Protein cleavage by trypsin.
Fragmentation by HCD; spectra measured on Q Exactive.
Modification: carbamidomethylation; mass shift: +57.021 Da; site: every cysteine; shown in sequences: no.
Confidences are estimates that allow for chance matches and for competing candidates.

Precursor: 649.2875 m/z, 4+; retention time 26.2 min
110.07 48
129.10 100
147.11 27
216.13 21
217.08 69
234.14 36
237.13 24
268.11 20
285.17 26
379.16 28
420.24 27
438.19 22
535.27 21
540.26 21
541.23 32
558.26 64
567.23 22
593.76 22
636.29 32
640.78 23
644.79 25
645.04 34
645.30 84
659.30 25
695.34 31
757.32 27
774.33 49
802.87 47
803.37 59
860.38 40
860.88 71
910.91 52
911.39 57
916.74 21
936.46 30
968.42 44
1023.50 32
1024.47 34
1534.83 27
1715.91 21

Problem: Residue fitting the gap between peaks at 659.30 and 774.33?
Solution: Between the peaks lies a gap of 115.03, matching aspartate (D), for which the residue mass is 115.03.

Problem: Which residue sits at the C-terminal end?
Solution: Lysine, i.e. K.

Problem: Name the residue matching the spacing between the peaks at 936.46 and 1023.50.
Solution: The gap is 87.04, which matches serine (S), residue mass 87.03.

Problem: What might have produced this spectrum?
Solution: QRGSETDTDSEVHESASDKDSVSK
Confidence in the match: 90%

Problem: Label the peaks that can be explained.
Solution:
H immonium 110.07
y(1)-H2O 129.10
y(1) 147.11
y(2)-H2O 216.13
internal-SE 217.08
y(2) 234.14
internal-VH 237.13
b(2) 285.17
b(7)-NH3++ 379.16
y(4) 420.24
b(8)++ 438.19
y(5) 535.27
b(5)-H2O 540.26
b(5)-NH3 541.23
b(5) 558.26
y(12)-H2O++ 636.29
precursor-H2O++++ 644.79
precursor-NH3++++ 645.04
y(12)++ 645.30
b(6) 659.30
b(7)-NH3 757.32
b(7) 774.33
y(15)++ 802.87
y(15)++ 13C 803.37
y(16)++ 860.38
y(16)++ 13C 860.88
y(17)++ 910.91
y(9) 936.46
y(18)++ 968.42
y(10) 1023.50